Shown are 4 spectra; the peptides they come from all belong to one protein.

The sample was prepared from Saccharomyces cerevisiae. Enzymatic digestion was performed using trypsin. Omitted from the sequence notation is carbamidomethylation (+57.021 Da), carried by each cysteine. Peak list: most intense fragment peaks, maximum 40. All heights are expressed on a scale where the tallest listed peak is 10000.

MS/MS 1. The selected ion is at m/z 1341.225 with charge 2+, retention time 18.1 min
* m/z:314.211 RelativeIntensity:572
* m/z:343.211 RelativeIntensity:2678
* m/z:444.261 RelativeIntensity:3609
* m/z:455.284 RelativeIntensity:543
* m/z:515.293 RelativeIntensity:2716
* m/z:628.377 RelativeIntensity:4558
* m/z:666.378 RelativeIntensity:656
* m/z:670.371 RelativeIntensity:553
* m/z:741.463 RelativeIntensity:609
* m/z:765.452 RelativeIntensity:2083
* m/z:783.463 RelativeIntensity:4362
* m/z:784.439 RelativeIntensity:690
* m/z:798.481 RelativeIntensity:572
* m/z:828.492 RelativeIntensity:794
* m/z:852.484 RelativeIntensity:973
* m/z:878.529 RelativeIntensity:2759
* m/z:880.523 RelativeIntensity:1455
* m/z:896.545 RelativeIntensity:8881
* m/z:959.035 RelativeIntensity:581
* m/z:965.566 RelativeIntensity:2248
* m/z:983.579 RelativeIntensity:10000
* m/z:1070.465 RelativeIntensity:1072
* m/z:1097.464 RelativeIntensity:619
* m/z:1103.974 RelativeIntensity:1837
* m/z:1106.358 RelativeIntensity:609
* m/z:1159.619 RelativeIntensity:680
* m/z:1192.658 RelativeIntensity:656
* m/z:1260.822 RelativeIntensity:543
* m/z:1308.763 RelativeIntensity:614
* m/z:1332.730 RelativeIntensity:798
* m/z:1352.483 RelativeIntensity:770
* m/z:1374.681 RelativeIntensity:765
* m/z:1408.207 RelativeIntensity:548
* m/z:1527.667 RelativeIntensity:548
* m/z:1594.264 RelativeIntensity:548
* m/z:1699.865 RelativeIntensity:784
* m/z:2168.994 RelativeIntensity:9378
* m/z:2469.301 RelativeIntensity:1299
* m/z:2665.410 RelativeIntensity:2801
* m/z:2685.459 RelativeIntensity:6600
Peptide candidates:
#1 VLTINELISPNLDTESNSLLATPAR: confident, 99%
Ions assigned:
* m/z:314.211 RelativeIntensity:572 id:b3
* m/z:343.211 RelativeIntensity:2678 id:y3
* m/z:444.261 RelativeIntensity:3609 id:y4
* m/z:455.284 RelativeIntensity:543 id:unknown
* m/z:515.293 RelativeIntensity:2716 id:y5
* m/z:628.377 RelativeIntensity:4558 id:y6
* m/z:666.378 RelativeIntensity:656 id:unknown
* m/z:670.371 RelativeIntensity:553 id:b6
* m/z:741.463 RelativeIntensity:609 id:y7
* m/z:765.452 RelativeIntensity:2083 id:b7-H2O
* m/z:783.463 RelativeIntensity:4362 id:b7
* m/z:784.439 RelativeIntensity:690 id:unknown
* m/z:798.481 RelativeIntensity:572 id:unknown
* m/z:828.492 RelativeIntensity:794 id:y8
* m/z:852.484 RelativeIntensity:973 id:unknown
* m/z:878.529 RelativeIntensity:2759 id:b8-H2O
* m/z:880.523 RelativeIntensity:1455 id:unknown
* m/z:896.545 RelativeIntensity:8881 id:b8
* m/z:959.035 RelativeIntensity:581 id:unknown
* m/z:965.566 RelativeIntensity:2248 id:b9-H2O
* m/z:983.579 RelativeIntensity:10000 id:b9
* m/z:1070.465 RelativeIntensity:1072 id:unknown
* m/z:1097.464 RelativeIntensity:619 id:unknown
* m/z:1103.974 RelativeIntensity:1837 id:unknown
* m/z:1106.358 RelativeIntensity:609 id:unknown
* m/z:1159.619 RelativeIntensity:680 id:unknown
* m/z:1192.658 RelativeIntensity:656 id:unknown
* m/z:1260.822 RelativeIntensity:543 id:unknown
* m/z:1308.763 RelativeIntensity:614 id:unknown
* m/z:1332.730 RelativeIntensity:798 id:parent-NH3²⁺
* m/z:1352.483 RelativeIntensity:770 id:unknown
* m/z:1374.681 RelativeIntensity:765 id:y13
* m/z:1408.207 RelativeIntensity:548 id:unknown
* m/z:1527.667 RelativeIntensity:548 id:unknown
* m/z:1594.264 RelativeIntensity:548 id:unknown
* m/z:1699.865 RelativeIntensity:784 id:unknown
* m/z:2168.994 RelativeIntensity:9378 id:unknown
* m/z:2469.301 RelativeIntensity:1299 id:y23
* m/z:2665.410 RelativeIntensity:2801 id:unknown
* m/z:2685.459 RelativeIntensity:6600 id:unknown

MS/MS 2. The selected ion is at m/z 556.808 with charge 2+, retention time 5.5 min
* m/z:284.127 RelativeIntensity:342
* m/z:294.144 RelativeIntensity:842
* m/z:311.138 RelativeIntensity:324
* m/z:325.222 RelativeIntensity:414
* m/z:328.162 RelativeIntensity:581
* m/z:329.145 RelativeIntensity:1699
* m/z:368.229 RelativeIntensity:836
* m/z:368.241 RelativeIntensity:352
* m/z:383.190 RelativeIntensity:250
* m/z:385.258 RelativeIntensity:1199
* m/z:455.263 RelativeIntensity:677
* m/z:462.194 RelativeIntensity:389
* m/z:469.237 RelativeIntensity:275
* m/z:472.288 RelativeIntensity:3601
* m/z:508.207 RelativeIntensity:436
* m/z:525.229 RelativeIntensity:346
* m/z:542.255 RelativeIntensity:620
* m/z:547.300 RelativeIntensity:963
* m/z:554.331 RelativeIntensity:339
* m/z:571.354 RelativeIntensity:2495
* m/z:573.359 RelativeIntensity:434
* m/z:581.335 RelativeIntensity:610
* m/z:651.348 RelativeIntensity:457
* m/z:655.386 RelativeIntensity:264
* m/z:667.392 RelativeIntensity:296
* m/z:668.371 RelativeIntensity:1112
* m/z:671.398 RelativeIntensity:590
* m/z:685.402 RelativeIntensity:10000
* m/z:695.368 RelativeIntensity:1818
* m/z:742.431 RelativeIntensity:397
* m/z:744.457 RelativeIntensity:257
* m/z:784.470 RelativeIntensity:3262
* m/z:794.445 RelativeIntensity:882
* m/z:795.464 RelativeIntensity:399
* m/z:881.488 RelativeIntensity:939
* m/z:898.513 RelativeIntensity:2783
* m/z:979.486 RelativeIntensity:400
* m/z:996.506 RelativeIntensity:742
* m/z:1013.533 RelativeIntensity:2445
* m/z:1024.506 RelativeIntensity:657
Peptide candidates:
#1 VDNVNVSPLR: confident, 99%
Ions assigned:
* m/z:284.127 RelativeIntensity:342 id:unknown
* m/z:294.144 RelativeIntensity:842 id:unknown
* m/z:311.138 RelativeIntensity:324 id:b3-H2O
* m/z:325.222 RelativeIntensity:414 id:unknown
* m/z:328.162 RelativeIntensity:581 id:internal NVN
* m/z:329.145 RelativeIntensity:1699 id:b3
* m/z:368.229 RelativeIntensity:836 id:y3-NH3
* m/z:368.241 RelativeIntensity:352 id:unknown
* m/z:383.190 RelativeIntensity:250 id:unknown
* m/z:385.258 RelativeIntensity:1199 id:y3
* m/z:455.263 RelativeIntensity:677 id:y4-NH3
* m/z:462.194 RelativeIntensity:389 id:unknown
* m/z:469.237 RelativeIntensity:275 id:unknown
* m/z:472.288 RelativeIntensity:3601 id:y4
* m/z:508.207 RelativeIntensity:436 id:unknown
* m/z:525.229 RelativeIntensity:346 id:b5-NH3
* m/z:542.255 RelativeIntensity:620 id:b5
* m/z:547.300 RelativeIntensity:963 id:unknown
* m/z:554.331 RelativeIntensity:339 id:y5-NH3
* m/z:571.354 RelativeIntensity:2495 id:y5
* m/z:573.359 RelativeIntensity:434 id:unknown
* m/z:581.335 RelativeIntensity:610 id:unknown
* m/z:651.348 RelativeIntensity:457 id:unknown
* m/z:655.386 RelativeIntensity:264 id:unknown
* m/z:667.392 RelativeIntensity:296 id:y6-H2O
* m/z:668.371 RelativeIntensity:1112 id:y6-NH3
* m/z:671.398 RelativeIntensity:590 id:unknown
* m/z:685.402 RelativeIntensity:10000 id:y6
* m/z:695.368 RelativeIntensity:1818 id:unknown
* m/z:742.431 RelativeIntensity:397 id:unknown
* m/z:744.457 RelativeIntensity:257 id:unknown
* m/z:784.470 RelativeIntensity:3262 id:y7
* m/z:794.445 RelativeIntensity:882 id:unknown
* m/z:795.464 RelativeIntensity:399 id:unknown
* m/z:881.488 RelativeIntensity:939 id:y8-NH3
* m/z:898.513 RelativeIntensity:2783 id:y8
* m/z:979.486 RelativeIntensity:400 id:unknown
* m/z:996.506 RelativeIntensity:742 id:y9-NH3
* m/z:1013.533 RelativeIntensity:2445 id:y9
* m/z:1024.506 RelativeIntensity:657 id:unknown

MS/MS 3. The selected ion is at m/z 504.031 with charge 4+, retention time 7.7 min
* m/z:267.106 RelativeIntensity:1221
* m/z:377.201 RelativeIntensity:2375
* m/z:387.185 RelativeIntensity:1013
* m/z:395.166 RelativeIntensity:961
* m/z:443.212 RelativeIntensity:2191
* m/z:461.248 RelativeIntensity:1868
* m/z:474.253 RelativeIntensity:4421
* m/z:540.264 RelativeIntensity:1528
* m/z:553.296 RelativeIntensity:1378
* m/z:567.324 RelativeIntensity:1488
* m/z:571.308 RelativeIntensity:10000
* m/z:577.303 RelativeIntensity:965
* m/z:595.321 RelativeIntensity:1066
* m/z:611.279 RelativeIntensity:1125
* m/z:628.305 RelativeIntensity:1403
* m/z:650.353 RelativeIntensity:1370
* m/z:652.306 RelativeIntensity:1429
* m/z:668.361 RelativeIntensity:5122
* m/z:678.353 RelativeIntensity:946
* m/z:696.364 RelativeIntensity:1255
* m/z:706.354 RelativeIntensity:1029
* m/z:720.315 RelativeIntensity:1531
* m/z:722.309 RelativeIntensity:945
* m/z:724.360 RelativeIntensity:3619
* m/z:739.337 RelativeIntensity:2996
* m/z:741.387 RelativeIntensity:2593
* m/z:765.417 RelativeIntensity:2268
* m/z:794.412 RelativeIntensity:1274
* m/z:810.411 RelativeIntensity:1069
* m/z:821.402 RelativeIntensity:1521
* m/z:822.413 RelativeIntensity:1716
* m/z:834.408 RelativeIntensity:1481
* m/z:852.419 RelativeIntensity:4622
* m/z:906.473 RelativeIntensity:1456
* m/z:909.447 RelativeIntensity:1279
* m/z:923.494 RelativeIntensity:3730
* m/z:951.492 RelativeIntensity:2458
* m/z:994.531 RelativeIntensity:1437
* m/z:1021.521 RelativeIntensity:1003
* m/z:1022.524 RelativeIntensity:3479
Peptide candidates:
#1 LSKEHEQVALIPPPPTEK: confident, 99%
Ions assigned:
* m/z:267.106 RelativeIntensity:1221 id:internal EH
* m/z:377.201 RelativeIntensity:2375 id:y3
* m/z:387.185 RelativeIntensity:1013 id:unknown
* m/z:395.166 RelativeIntensity:961 id:internal HEQ
* m/z:443.212 RelativeIntensity:2191 id:unknown
* m/z:461.248 RelativeIntensity:1868 id:unknown
* m/z:474.253 RelativeIntensity:4421 id:y4
* m/z:540.264 RelativeIntensity:1528 id:unknown
* m/z:553.296 RelativeIntensity:1378 id:y5-H2O
* m/z:567.324 RelativeIntensity:1488 id:a5
* m/z:571.308 RelativeIntensity:10000 id:y5
* m/z:577.303 RelativeIntensity:965 id:b5-H2O
* m/z:595.321 RelativeIntensity:1066 id:b5
* m/z:611.279 RelativeIntensity:1125 id:unknown
* m/z:628.305 RelativeIntensity:1403 id:unknown
* m/z:650.353 RelativeIntensity:1370 id:y6-H2O
* m/z:652.306 RelativeIntensity:1429 id:unknown
* m/z:668.361 RelativeIntensity:5122 id:y6
* m/z:678.353 RelativeIntensity:946 id:unknown
* m/z:696.364 RelativeIntensity:1255 id:a6
* m/z:706.354 RelativeIntensity:1029 id:b6-H2O
* m/z:720.315 RelativeIntensity:1531 id:unknown
* m/z:722.309 RelativeIntensity:945 id:unknown
* m/z:724.360 RelativeIntensity:3619 id:b6
* m/z:739.337 RelativeIntensity:2996 id:unknown
* m/z:741.387 RelativeIntensity:2593 id:unknown
* m/z:765.417 RelativeIntensity:2268 id:y7
* m/z:794.412 RelativeIntensity:1274 id:unknown
* m/z:810.411 RelativeIntensity:1069 id:unknown
* m/z:821.402 RelativeIntensity:1521 id:unknown
* m/z:822.413 RelativeIntensity:1716 id:unknown
* m/z:834.408 RelativeIntensity:1481 id:b7-H2O
* m/z:852.419 RelativeIntensity:4622 id:b7
* m/z:906.473 RelativeIntensity:1456 id:unknown
* m/z:909.447 RelativeIntensity:1279 id:unknown
* m/z:923.494 RelativeIntensity:3730 id:a8
* m/z:951.492 RelativeIntensity:2458 id:b8
* m/z:994.531 RelativeIntensity:1437 id:a9
* m/z:1021.521 RelativeIntensity:1003 id:unknown
* m/z:1022.524 RelativeIntensity:3479 id:b9

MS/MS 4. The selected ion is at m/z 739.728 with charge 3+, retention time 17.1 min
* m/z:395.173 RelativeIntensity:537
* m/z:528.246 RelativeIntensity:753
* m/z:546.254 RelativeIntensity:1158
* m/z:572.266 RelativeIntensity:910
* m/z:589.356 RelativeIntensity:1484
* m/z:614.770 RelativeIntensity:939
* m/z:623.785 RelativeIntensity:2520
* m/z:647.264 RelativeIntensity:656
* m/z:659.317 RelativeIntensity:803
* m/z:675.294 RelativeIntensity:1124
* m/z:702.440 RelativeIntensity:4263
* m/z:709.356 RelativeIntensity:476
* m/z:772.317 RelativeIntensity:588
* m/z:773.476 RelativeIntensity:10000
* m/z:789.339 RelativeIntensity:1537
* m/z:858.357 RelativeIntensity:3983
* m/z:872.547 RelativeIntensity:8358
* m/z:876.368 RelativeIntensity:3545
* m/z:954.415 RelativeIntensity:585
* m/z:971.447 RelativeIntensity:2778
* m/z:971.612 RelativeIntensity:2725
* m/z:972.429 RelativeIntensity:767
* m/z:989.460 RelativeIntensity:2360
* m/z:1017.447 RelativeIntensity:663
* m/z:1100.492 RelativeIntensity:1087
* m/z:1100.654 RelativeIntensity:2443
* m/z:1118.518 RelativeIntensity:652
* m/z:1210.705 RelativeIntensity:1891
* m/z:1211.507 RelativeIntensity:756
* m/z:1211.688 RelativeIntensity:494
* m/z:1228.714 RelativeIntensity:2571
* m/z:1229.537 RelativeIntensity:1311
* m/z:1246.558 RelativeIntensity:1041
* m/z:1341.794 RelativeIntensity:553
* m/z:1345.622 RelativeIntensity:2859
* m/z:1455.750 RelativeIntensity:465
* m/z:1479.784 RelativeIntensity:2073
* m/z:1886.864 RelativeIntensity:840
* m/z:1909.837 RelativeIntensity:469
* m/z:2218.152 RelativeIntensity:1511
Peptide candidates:
#1 TQSTQENSLQEVVAIDTLLK: confident, 99%
Ions assigned:
* m/z:395.173 RelativeIntensity:537 id:unknown
* m/z:528.246 RelativeIntensity:753 id:b5-H2O
* m/z:546.254 RelativeIntensity:1158 id:b5
* m/z:572.266 RelativeIntensity:910 id:unknown
* m/z:589.356 RelativeIntensity:1484 id:y5
* m/z:614.770 RelativeIntensity:939 id:unknown
* m/z:623.785 RelativeIntensity:2520 id:unknown
* m/z:647.264 RelativeIntensity:656 id:unknown
* m/z:659.317 RelativeIntensity:803 id:unknown
* m/z:675.294 RelativeIntensity:1124 id:b6
* m/z:702.440 RelativeIntensity:4263 id:y6
* m/z:709.356 RelativeIntensity:476 id:unknown
* m/z:772.317 RelativeIntensity:588 id:b7-NH3
* m/z:773.476 RelativeIntensity:10000 id:y7
* m/z:789.339 RelativeIntensity:1537 id:b7
* m/z:858.357 RelativeIntensity:3983 id:b8-H2O
* m/z:872.547 RelativeIntensity:8358 id:y8
* m/z:876.368 RelativeIntensity:3545 id:b8
* m/z:954.415 RelativeIntensity:585 id:unknown
* m/z:971.447 RelativeIntensity:2778 id:b9-H2O
* m/z:971.612 RelativeIntensity:2725 id:y9
* m/z:972.429 RelativeIntensity:767 id:b9-NH3
* m/z:989.460 RelativeIntensity:2360 id:b9
* m/z:1017.447 RelativeIntensity:663 id:unknown
* m/z:1100.492 RelativeIntensity:1087 id:b10-NH3
* m/z:1100.654 RelativeIntensity:2443 id:y10
* m/z:1118.518 RelativeIntensity:652 id:unknown
* m/z:1210.705 RelativeIntensity:1891 id:y11-H2O
* m/z:1211.507 RelativeIntensity:756 id:unknown
* m/z:1211.688 RelativeIntensity:494 id:y11-NH3
* m/z:1228.714 RelativeIntensity:2571 id:y11
* m/z:1229.537 RelativeIntensity:1311 id:b11-NH3
* m/z:1246.558 RelativeIntensity:1041 id:b11
* m/z:1341.794 RelativeIntensity:553 id:y12
* m/z:1345.622 RelativeIntensity:2859 id:b12
* m/z:1455.750 RelativeIntensity:465 id:unknown
* m/z:1479.784 RelativeIntensity:2073 id:unknown
* m/z:1886.864 RelativeIntensity:840 id:unknown
* m/z:1909.837 RelativeIntensity:469 id:unknown
* m/z:2218.152 RelativeIntensity:1511 id:unknown

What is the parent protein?
Protein SRL3 (SRL3, P36167).

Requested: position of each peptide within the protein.
VLTINELISPNLDTESNSLLATPAR (19-43), LSKEHEQVALIPPPPTEK (136-153), VDNVNVSPLR (206-215), TQSTQENSLQEVVAIDTLLK (222-241).

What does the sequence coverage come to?
Residue count: 73 covered of 246 total (30%).